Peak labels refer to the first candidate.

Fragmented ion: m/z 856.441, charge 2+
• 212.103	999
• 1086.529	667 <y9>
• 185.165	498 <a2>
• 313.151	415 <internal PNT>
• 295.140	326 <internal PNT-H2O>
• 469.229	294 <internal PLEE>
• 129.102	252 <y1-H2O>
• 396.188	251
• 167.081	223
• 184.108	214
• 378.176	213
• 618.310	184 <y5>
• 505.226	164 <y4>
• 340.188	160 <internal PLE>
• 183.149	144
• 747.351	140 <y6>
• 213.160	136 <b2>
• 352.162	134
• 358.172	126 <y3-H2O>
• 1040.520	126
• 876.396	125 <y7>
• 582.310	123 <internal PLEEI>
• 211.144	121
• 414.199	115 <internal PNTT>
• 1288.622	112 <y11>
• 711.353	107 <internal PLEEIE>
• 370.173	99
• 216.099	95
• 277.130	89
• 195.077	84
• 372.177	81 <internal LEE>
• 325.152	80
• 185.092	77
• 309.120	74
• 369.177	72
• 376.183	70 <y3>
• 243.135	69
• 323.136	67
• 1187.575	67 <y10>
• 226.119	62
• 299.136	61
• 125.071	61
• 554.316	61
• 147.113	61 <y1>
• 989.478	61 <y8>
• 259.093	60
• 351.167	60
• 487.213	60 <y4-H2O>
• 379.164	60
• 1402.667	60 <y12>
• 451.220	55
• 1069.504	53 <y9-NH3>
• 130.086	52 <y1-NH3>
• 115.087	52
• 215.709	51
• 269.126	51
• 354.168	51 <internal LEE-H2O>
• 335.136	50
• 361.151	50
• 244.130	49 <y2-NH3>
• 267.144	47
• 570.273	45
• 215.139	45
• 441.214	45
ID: IVPNTTPLEEIES(fo)NK
How sure: good
Other candidates: none found
Modifications: formylation on S13
Calculated monoisotopic mass: 1710.8676 Da
Backbone bonds with an ion: 12 of 14
Protein: GMP synthase [glutamine-hydrolyzing] subunit A (guaAA, Q58970)
Position in protein: 28-42
Neutral mass: 1710.867 Da

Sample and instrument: In terms of species, the sample is from Methanocaldococcus jannaschii. Sample conditions: material: purified recombinant glutamine amidotransferase, in-gel tryptic peptides; genotype: D110N substitution. Enzyme used for proteolysis: trypsin. Recorded on Q Exactive HF.